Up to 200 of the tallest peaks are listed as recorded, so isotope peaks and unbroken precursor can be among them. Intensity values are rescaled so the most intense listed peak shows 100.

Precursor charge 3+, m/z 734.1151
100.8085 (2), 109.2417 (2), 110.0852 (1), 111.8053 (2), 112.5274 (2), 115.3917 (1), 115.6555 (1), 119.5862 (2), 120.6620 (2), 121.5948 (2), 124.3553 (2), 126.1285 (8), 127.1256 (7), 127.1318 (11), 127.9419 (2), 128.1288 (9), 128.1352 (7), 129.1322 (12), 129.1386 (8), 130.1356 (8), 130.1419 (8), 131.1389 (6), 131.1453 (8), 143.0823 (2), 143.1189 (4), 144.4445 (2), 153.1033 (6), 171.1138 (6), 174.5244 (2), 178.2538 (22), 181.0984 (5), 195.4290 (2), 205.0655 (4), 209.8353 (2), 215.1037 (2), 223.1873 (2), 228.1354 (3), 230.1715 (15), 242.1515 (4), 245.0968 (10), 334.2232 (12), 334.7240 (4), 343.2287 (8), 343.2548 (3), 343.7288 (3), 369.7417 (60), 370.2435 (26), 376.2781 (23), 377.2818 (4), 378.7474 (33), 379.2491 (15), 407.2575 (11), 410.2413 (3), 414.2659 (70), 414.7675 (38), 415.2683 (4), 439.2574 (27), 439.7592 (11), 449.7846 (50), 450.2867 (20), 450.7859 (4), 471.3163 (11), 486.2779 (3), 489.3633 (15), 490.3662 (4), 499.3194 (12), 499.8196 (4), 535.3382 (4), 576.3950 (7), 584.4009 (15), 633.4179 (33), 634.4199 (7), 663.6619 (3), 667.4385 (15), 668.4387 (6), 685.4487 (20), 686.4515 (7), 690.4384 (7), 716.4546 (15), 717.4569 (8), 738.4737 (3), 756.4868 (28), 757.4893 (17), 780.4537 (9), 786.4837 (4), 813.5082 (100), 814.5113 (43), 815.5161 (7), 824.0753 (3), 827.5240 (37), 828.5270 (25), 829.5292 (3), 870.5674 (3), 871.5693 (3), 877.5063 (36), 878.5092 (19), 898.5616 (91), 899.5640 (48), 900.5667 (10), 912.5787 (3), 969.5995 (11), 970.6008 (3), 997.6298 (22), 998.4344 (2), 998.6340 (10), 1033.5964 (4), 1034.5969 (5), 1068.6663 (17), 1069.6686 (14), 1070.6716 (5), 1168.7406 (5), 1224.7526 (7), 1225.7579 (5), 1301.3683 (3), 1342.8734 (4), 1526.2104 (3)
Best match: (+229.16)-IGALTAAAVAVGVPM(+15.99)GSLK(+229.16) (0.99)
Modifications: a TMT 6/10/11-plex tag on the N-terminus, oxidation on M15 and a TMT 6/10/11-plex tag on K19
Formula: C93[13C]8H176N22[15N]2O27S
Bond coverage: 17 of 18
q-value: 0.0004
Protein: 4Fe-4S ferredoxin iron-sulfur binding domain protein (Dhaf_3360, B8G2M8)
Position in protein: 16-34
Residues whose order the peaks leave open: G2-A3
Annotated peaks: 813.5082 y(6)-CH4SO+; 898.5616 b(8)+; 899.5640 b(8)+ isotope; 814.5113 y(6)-CH4SO+ isotope; 827.5240 b(7)+; 877.5063 y(6)+; 633.4179 y(4)+; 756.4868 b(6)+; 439.2574 y(6)++; 828.5270 b(7)+ isotope; 376.2781 y(1)+; 997.6298 b(9)+; 685.4487 b(5)+; 878.5092 y(6)+ isotope; 757.4893 b(6)+ isotope; 1068.6663 b(10)+; 230.1715 whole tag; 584.4009 b(4)+; 716.4546 y(5)-CH4SO+; 667.4385 b(5)-H2O+; 489.3633 y(2)+; 1069.6686 b(10)+ isotope; 129.1322 reporter; 439.7592 y(6)++ isotope; 407.2575 y(6)-CH4SO++; 127.1318 reporter; 471.3163 b(3)+; 969.5995 y(8)-CH4SO+; 998.6340 b(9)+ isotope; 245.0968 PM(+15.99) internal; 900.5667 b(8)+ 2nd isotope; 128.1288 reporter; 780.4537 y(5)+; 129.1386 reporter; 130.1419 reporter; 130.1356 reporter; 131.1453 reporter; 126.1285 reporter; 717.4569 y(5)-CH4SO+ isotope; 634.4199 y(4)+ isotope; 127.1256 reporter; 128.1352 reporter; 686.4515 b(5)+ isotope; 576.3950 y(3)+; 815.5161 y(6)-CH4SO+ 2nd isotope; 1224.7526 b(12)+; 131.1389 reporter; 171.1138 AV internal; 668.4387 b(5)-H2O+ isotope; 1070.6716 b(10)+ 2nd isotope; 1225.7579 b(12)+ isotope; 490.3662 y(2)+ isotope; 205.0655 M(+15.99)G internal; 377.2818 y(1)+ isotope; 242.1515 GAL internal; 143.1189 AV-CO internal; 1033.5964 y(8)+; 970.6008 y(8)-CH4SO+ isotope; 228.1354 AVG internal; 738.4737 b(6)-H2O+; 870.5674 a(8)+; 829.5292 b(7)+ 2nd isotope; 912.5787 y(7)-CH4SO+; 871.5693 a(8)+ isotope; 343.2548 b(1)+; 143.0823 AA internal

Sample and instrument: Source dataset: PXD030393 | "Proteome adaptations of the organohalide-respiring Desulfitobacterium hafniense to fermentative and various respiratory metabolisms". Organism of origin: Desulfitobacterium hafniense DCB-2. The enzyme used for digestion was trypsin. MS instrument: Orbitrap Fusion Lumos | fragmentation: HCD.